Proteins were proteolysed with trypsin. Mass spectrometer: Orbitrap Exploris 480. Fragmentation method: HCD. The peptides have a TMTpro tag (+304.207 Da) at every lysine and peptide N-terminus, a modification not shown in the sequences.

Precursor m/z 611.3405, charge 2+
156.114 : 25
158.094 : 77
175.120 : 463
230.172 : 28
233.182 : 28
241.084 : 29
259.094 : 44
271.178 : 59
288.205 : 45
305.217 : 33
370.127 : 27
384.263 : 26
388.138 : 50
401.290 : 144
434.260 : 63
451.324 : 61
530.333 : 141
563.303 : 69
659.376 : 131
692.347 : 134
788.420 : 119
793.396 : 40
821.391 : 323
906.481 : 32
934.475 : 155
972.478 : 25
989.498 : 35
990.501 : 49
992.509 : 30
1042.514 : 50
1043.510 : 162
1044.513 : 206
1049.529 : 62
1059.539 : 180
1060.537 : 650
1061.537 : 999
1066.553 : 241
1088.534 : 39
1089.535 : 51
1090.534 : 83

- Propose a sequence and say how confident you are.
  EEEELLR
Confidence: confident, 99%
Also possible: n/a

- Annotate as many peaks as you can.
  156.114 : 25 ?
158.094 : 77 y1-NH3
175.120 : 463 y1
230.172 : 28 ?
233.182 : 28 ?
241.084 : 29 ?
259.094 : 44 ?
271.178 : 59 y2-NH3
288.205 : 45 y2
305.217 : 33 tag ion
370.127 : 27 internal EEE-H2O
384.263 : 26 y3-NH3
388.138 : 50 internal EEE
401.290 : 144 y3
434.260 : 63 b1
451.324 : 61 ?
530.333 : 141 y4
563.303 : 69 b2
659.376 : 131 y5
692.347 : 134 b3
788.420 : 119 y6
793.396 : 40 a4
821.391 : 323 b4
906.481 : 32 a5
934.475 : 155 b5
972.478 : 25 ?
989.498 : 35 ?
990.501 : 49 ?
992.509 : 30 ?
1042.514 : 50 ?
1043.510 : 162 ?
1044.513 : 206 ?
1049.529 : 62 ?
1059.539 : 180 ?
1060.537 : 650 ?
1061.537 : 999 ?
1066.553 : 241 ?
1088.534 : 39 ?
1089.535 : 51 ?
1090.534 : 83 ?

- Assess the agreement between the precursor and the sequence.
  The calculated m/z equals 611.3359; accordingly, the error equals +7.5 ppm.

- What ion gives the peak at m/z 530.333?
  Ion y4 is the peak at m/z 530.333: the last 4 residues (ELLR), charge 1+.